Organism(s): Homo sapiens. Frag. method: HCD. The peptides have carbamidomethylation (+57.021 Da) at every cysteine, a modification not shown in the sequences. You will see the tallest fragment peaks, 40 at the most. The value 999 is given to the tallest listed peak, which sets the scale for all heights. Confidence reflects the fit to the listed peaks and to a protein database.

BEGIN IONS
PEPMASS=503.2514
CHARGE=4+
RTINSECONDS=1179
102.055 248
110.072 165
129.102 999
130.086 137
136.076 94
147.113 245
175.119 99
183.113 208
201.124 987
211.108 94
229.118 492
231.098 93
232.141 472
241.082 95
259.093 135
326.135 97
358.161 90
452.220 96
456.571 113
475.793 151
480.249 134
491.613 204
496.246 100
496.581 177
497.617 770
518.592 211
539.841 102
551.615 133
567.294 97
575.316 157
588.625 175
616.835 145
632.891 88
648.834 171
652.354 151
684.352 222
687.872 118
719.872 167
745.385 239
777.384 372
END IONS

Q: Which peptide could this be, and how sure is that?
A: VEEVDAAM(ox)NARPHKVDGR - 0.99

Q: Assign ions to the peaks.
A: y1 at 175.119 | y2 at 232.141 | y10++ at 575.316 | y11++ at 648.834 | y12++ at 684.352 | y12+++ at 456.571 | y13++ at 719.872 | y13+++ at 480.249 | y14++ at 777.384 | y14+++ at 518.592 | y15+++ at 551.615 | b2 at 229.118 | b3 at 358.161 | y11-CH4SO++ at 616.835 | y12-CH4SO++ at 652.354 | y13-CH4SO++ at 687.872 | y14-CH4SO++ at 745.385 | b2-H2O at 211.108 | a2 at 201.124 | int. EE-CO at 231.098 | int. EE-H2O at 241.082 | int. EE at 259.093 | E immonium at 102.055 | H immonium at 110.072

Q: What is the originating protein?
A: Heterogeneous nuclear ribonucleoprotein A1 (HNRNPA1, P09651), residues 65 to 82; the same sequence is also encoded elsewhere (other genes: 1).

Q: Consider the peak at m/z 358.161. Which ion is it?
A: m/z 358.161, ion b3, the first 3 residues (VEE), charge 1+.